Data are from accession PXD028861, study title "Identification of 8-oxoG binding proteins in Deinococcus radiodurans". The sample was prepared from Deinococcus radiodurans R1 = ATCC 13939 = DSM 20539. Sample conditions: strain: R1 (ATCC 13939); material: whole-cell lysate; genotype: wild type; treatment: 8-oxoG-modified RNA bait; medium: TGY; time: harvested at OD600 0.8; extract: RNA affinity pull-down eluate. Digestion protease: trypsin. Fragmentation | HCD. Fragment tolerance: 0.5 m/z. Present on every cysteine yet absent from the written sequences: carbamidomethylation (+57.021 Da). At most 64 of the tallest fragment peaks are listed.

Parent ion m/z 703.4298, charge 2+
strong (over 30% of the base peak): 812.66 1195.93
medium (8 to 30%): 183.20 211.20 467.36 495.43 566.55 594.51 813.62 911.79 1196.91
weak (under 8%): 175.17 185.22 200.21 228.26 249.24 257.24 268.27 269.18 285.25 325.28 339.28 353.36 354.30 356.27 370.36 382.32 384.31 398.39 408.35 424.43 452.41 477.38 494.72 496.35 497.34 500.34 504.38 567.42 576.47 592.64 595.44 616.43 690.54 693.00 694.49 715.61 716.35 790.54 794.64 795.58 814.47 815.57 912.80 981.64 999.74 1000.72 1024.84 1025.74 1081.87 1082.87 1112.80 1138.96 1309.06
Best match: PLGGGLVPVGATIVR, 0.99
Mods: none | Calculated mass: 1404.8453 Da | Precursor mass error: -0.2 ppm | Share of listed intensity explained: 83% | Cleavages seen: 10 of 14 | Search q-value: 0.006 | Protein's organism: Deinococcus radiodurans | Precursor neutral mass: 1404.845 Da
Interpreted peaks: 812.66 y8, 1195.93 y13, 183.20 a2, 911.79 y9, 495.43 b6, 594.51 b7, 813.62 y8 isotope, 467.36 a6, 211.20 b2, 1196.91 y13 isotope, 566.55 a7, 1138.96 y12, 1309.06 y14, 268.27 b3, 912.80 y9 isotope, 1081.87 y11, 1024.84 y10, 325.28 b4, 382.32 b5, 616.43 y6, 175.17 y1, 576.47 b7-18, 354.30 a5, 595.44 b7 isotope, 496.35 b6 isotope, 794.64 y8-18, 257.24 y2-17, 715.61 y7, 1025.74 y10 isotope, 1082.87 y11 isotope